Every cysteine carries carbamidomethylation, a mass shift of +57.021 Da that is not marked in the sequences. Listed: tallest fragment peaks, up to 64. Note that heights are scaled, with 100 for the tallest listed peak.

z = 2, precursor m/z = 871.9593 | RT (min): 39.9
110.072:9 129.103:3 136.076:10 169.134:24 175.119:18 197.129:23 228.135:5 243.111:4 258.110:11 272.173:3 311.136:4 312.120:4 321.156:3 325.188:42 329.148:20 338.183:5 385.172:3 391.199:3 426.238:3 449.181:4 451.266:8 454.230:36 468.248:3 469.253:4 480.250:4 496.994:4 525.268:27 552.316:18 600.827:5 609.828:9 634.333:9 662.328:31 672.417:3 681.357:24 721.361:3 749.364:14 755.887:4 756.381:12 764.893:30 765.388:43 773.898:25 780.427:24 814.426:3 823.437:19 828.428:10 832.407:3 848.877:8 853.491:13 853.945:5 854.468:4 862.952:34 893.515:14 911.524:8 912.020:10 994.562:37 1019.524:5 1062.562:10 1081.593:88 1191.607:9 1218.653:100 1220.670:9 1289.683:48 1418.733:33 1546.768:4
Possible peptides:
1) PVQEAHSTLVETLYR [high]
Monoisotopic mass: 1741.8999 Da; Error: +2.4 ppm; Bond coverage: 14 of 14; Organism: Homo sapiens
Marked peaks:
ion	m/z
Imm-H	110.072
Imm-Y	136.076
a(2)	169.134
y(1)	175.119
b(2)	197.129
int. VQ	228.135
int. QE	258.110
int. QEA-H2O	311.136
y(2)-NH3	321.156
b(3)	325.188
int. QEA	329.148
y(2)	338.183
a(4)	426.238
y(3)	451.266
b(4)	454.230
b(5)	525.268
y(4)	552.316
y(10)-H2O^2	600.827
y(10)^2	609.828
a(6)	634.333
b(6)	662.328
y(5)	681.357
a(7)	721.361
b(7)	749.364
y(13)-H2O^2	764.893
y(13)-NH3^2	765.388
y(13)^2	773.898
y(6)	780.427
y(14)-H2O^2	814.426
y(14)^2	823.437
p-H2O^2	862.952
y(7)	893.515
y(8)	994.562
b(10)	1062.562
y(9)	1081.593
b(11)	1191.607
y(10)	1218.653
y(11)	1289.683
y(12)	1418.733

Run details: Sample origin: Homo sapiens. Proteolysis was carried out with trypsin. Fragmentation technique: HCD.